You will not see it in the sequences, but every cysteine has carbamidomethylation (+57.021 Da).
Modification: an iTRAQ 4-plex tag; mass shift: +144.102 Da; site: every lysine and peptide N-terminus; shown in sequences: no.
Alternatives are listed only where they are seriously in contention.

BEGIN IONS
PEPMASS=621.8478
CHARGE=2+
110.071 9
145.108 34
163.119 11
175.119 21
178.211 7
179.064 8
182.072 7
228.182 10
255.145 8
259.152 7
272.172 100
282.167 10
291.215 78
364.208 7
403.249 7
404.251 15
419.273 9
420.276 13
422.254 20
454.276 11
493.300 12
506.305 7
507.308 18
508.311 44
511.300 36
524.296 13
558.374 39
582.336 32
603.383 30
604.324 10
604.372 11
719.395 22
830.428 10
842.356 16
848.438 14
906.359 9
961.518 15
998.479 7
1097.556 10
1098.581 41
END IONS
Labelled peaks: 291.215 -> y1, 511.300 -> y3, 145.108 -> tag ion, 582.336 -> y4, 719.395 -> y5, 961.518 -> y7, 848.438 -> y6, 524.296 -> b3, 454.276 -> y2, 282.167 -> b1, 830.428 -> y6-H2O, 110.071 -> immonium H
Best match: HLEHAGYK
Reliability: 0.99
Modifications: only the fixed ones | Calculated mass: 1241.6760 Da | Error: +4.0 ppm | Explained intensity: 36% | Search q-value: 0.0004 | Taxon: Mus musculus | Order taken from the database: none

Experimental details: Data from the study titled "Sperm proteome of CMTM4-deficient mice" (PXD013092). The sample was sourced from Mus musculus. Sample conditions: material: sperm; itraq mix: Cmtm4 knockout and wild type. The digesting enzyme was trypsin. Note that the instrument was Q Exactive.